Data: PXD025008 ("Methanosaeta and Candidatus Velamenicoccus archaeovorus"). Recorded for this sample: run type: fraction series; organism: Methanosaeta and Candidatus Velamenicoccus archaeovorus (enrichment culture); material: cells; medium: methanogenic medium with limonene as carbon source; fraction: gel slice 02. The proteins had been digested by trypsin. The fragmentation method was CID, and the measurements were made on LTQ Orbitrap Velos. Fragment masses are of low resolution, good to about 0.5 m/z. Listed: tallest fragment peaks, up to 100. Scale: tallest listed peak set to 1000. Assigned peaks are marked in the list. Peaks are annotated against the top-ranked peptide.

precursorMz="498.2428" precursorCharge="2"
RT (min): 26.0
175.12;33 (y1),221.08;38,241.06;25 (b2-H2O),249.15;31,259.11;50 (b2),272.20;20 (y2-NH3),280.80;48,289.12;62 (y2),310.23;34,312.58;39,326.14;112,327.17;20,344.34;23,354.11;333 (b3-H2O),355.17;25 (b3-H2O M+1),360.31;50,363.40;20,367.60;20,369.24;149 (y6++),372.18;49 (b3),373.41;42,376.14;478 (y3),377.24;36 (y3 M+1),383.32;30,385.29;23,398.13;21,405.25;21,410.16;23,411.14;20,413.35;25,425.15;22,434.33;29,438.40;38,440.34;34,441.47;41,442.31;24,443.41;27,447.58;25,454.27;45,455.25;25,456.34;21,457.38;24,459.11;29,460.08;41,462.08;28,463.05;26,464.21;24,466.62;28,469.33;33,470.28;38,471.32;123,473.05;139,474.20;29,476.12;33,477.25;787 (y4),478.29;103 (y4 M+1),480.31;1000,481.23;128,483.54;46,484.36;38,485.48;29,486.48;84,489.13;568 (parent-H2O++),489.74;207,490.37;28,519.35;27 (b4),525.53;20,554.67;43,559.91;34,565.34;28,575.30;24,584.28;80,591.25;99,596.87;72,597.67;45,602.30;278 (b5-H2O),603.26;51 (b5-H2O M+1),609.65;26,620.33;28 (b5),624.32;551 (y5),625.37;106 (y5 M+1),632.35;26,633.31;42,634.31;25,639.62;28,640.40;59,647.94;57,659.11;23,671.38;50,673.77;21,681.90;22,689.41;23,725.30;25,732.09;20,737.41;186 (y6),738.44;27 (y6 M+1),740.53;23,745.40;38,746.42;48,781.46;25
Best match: EEIFTSNR [99%]
Theoretical neutral mass: 994.4720 Da; Mass error: -0.9 ppm; Backbone bonds with an ion: 6 of 7; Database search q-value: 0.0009; Order taken from the database: none